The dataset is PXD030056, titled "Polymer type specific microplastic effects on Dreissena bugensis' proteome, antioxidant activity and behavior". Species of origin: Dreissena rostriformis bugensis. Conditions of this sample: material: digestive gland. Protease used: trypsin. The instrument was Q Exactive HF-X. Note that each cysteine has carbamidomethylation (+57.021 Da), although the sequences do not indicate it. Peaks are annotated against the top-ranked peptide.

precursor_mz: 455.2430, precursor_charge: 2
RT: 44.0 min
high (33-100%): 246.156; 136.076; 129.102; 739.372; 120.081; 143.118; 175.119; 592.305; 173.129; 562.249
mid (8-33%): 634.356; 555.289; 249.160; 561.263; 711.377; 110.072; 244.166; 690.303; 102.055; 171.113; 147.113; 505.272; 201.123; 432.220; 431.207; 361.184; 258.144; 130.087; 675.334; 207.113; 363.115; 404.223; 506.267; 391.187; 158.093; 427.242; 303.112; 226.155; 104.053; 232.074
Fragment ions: Imm-F at 120.08; a2 at 143.12; y1-NH3 at 158.09; b2 at 171.11; y1 at 175.12; y7-H2O²⁺ at 361.18; y4 at 404.22; y5 at 505.27; y6 at 592.31; y7 at 739.37
Suggested sequence: AVFSTAGTR (confidence 99%)
Elemental formula: C39H64N12O13; Calculated monoisotopic mass: 908.4716 Da; Bond coverage: 5 of 8; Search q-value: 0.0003; From protein: Sidoreflexin (DPMN_164684, A0A9D4IVV3); Protein positions: 229-237; Observed mass: 908.471 Da